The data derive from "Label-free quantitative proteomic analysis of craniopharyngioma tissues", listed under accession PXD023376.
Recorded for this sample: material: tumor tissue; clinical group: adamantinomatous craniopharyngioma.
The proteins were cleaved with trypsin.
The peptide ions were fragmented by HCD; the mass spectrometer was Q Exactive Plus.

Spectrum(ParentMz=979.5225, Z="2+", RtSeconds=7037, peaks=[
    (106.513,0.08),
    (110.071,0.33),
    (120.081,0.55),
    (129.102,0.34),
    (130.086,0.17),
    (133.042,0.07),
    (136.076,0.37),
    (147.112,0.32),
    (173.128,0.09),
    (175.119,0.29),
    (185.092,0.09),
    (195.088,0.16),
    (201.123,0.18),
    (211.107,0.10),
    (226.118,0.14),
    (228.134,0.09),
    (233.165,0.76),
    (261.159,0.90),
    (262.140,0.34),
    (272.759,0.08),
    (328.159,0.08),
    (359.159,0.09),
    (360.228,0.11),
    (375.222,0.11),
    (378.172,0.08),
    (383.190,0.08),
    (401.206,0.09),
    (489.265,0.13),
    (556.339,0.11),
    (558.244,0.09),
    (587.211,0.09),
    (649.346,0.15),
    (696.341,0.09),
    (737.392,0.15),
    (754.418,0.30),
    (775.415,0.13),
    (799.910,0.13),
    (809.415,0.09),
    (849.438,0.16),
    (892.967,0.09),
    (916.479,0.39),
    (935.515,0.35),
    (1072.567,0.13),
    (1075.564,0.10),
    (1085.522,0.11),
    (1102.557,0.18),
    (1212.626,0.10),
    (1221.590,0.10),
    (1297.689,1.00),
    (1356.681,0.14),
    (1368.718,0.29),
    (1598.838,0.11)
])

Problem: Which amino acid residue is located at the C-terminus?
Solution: Lysine [K].

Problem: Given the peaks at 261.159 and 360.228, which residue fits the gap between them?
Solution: Taking the difference yields 99.069, in agreement with valine (V), residue mass 99.068.

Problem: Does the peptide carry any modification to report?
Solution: Nope.

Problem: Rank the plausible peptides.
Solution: FIVTEAPQHGYLLNLDK
Certainty: 99%
Competing matches: -

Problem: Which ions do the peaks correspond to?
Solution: 147.112 (y1 +K), 262.140 (y2 +D), 375.222 (y3 +L), 489.265 (y4 +N), 935.515 (y8), 1072.567 (y9 +H), 1297.689 (y11 +PQ), 649.346 (y11++), 1368.718 (y12 +A), 799.910 (y14++ +TE), 849.438 (y15++ +V), 261.159 (b2 +FI), 360.228 (b3 +V), 1356.681 (b12), 129.102 (y1-H2O), 130.086 (y1-NH3), 233.165 (a2), 173.128 (int VT-CO), 195.088 (int HG), 201.123 (int VT), 226.118 (int PQ), 228.134 (int LN), 696.341 (int PQHGYL), 110.071 (H immonium), 120.081 (F immonium), 136.076 (Y immonium)

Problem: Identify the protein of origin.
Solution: FRAS1-related extracellular matrix protein 2 (FREM2, Q5SZK8), residues 1698 to 1714.

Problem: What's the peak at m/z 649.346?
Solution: The peak at m/z 649.346 is assigned to y11++, which represents the last 11 residues (PQHGYLLNLDK), charge 2+.

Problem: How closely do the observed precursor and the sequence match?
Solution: We calculate m/z 979.5227, so the error is -0.2 ppm.

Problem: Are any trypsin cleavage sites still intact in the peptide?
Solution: Zero missed sites.